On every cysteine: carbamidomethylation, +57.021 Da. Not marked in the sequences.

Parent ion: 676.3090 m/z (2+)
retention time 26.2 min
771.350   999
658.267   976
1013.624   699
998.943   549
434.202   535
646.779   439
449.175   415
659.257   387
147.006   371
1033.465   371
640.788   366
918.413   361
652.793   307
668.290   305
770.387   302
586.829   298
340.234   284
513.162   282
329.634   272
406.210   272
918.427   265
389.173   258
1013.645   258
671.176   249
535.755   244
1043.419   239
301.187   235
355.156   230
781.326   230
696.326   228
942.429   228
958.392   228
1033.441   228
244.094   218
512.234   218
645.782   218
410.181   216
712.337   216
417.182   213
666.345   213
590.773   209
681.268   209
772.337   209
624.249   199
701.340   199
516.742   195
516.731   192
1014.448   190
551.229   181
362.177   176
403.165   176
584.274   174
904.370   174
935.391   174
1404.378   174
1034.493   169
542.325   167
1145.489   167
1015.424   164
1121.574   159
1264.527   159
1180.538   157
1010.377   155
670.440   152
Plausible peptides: {"ATFNFLCHEGR": 0.98}
PTMs: only the fixed ones
Theoretical neutral mass: 1350.6139 Da
Mass error: -7.7 ppm
Explained intensity: 24%
Backbone bonds with an ion: 5 of 10
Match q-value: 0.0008
Termini: one end was not made by the enzyme
Order not fixed by the main ion series: T2-F3, C7-R11
Ions assigned:
771.350   999 [y6]
658.267   976 [y5]
1013.624   699 [?]
998.943   549 [?]
434.202   535 [b4]
646.779   439 [?]
449.175   415 [?]
659.257   387 [?]
147.006   371 [?]
1033.465   371 [?]
640.788   366 [y10²⁺]
918.413   361 [?]
652.793   307 [?]
668.290   305 [?]
770.387   302 [?]
586.829   298 [?]
340.234   284 [?]
513.162   282 [?]
329.634   272 [y5²⁺]
406.210   272 [?]
918.427   265 [y7]
389.173   258 [?]
1013.645   258 [?]
671.176   249 [?]
535.755   244 [?]
1043.419   239 [?]
301.187   235 [?]
355.156   230 [?]
781.326   230 [?]
696.326   228 [?]
942.429   228 [?]
958.392   228 [?]
1033.441   228 [?]
244.094   218 [?]
512.234   218 [?]
645.782   218 [?]
410.181   216 [?]
712.337   216 [?]
417.182   213 [b4-NH3]
666.345   213 [?]
590.773   209 [?]
681.268   209 [?]
772.337   209 [?]
624.249   199 [?]
701.340   199 [?]
516.742   195 [y8²⁺]
516.731   192 [?]
1014.448   190 [y8-H2O]
551.229   181 [?]
362.177   176 [?]
403.165   176 [?]
584.274   174 [?]
904.370   174 [?]
935.391   174 [?]
1404.378   174 [?]
1034.493   169 [?]
542.325   167 [?]
1145.489   167 [?]
1015.424   164 [y8-NH3]
1121.574   159 [?]
1264.527   159 [?]
1180.538   157 [?]
1010.377   155 [?]
670.440   152 [?]

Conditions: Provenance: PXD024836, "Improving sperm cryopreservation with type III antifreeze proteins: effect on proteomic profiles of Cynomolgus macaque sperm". Washed sperm were sonicated in lysis buffer, and protein was quantified by BCA and digested with trypsin. Peptides were separated on a 25 cm C18 column with a nanoElute UHPLC and analysed label-free on a timsTOF Pro in PASEF mode. Protease for the digest: trypsin. Acquired on timsTOF Pro.